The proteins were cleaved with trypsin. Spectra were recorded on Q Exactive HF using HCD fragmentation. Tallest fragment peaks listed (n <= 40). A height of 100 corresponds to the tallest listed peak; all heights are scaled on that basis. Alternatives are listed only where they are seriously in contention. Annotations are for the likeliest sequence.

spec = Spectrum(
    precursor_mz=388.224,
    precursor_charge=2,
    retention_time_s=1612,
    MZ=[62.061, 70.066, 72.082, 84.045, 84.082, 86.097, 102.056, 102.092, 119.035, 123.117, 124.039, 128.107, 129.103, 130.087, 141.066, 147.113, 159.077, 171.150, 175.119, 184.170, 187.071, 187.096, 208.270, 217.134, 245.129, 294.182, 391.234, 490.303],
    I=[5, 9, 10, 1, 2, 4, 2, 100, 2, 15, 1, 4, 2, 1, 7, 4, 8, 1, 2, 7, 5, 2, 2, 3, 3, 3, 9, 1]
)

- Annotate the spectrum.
  147.113	y1 +K
294.182	y2 +F
391.234	y3 +P
490.303	y4 +V
187.071	b2 +GE
129.103	y1-H2O
130.087	y1-NH3
159.077	a2
70.066	Imm-P
72.082	Imm-V
84.045	Imm-E-H2O
84.082	Imm-K-NH3
102.056	Imm-E

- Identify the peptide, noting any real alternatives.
  #1 GEVVPFK (99%)

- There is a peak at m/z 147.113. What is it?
  m/z: 147.113 | Ion: y1 | Description: the last residue (K), charge 1+

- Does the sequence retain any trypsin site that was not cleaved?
  No.

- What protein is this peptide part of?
  Cytoplasmic dynein 2 heavy chain 1 (DYNC2H1, A0ABI7YQT0), residues 1481 to 1487; the same sequence is also encoded elsewhere (other genes: 1).

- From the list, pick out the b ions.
  b2.